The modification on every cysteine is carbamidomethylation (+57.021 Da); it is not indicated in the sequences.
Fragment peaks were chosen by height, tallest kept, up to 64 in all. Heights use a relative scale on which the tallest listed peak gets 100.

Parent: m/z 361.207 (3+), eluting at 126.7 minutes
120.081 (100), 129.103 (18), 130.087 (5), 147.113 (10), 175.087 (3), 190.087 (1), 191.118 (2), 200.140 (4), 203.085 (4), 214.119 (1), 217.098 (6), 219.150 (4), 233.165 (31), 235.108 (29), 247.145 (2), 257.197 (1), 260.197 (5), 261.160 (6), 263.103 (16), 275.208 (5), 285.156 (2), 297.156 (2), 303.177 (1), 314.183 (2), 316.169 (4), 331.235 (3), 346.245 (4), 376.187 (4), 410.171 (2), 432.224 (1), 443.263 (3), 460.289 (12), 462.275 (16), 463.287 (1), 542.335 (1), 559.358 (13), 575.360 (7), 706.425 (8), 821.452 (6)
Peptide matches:
* LFDFVNAKK (very strong, 99%)
Monoisotopic mass: 1080.5968 Da | Share of listed intensity explained: 84% | From protein: FACT complex subunit SSRP1 (SSRP1, Q08945) | Residues: 414-422 | Precursor neutral mass: 1080.599 Da | Order taken from the database: L1-F2
Annotated peaks:
120.081 → imm(F)
129.103 → y1-H2O+
130.087 → y1-NH3+
147.113 → y1+
200.140 → int. AK
214.119 → int. VN
219.150 → int. FV-CO
233.165 → a2+
235.108 → int. FD-CO
247.145 → int. FV
257.197 → y2-H2O+
261.160 → b2+
263.103 → int. FD
275.208 → y2+
285.156 → int. VNA
314.183 → int. NAK
346.245 → y3+
376.187 → b3+
410.171 → int. FDF
432.224 → int. FVNA
443.263 → y4-NH3+
460.289 → y4+
542.335 → y5-NH3+
559.358 → y5+
706.425 → y6+
821.452 → y7+

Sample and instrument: Sampled organism(s): Homo sapiens. Conditions of this sample: strain: HEK293T; material: cells; method: Q Exactive, data-dependent MS/MS. Peptides were generated by digestion with trypsin. Peptides were fragmented with HCD.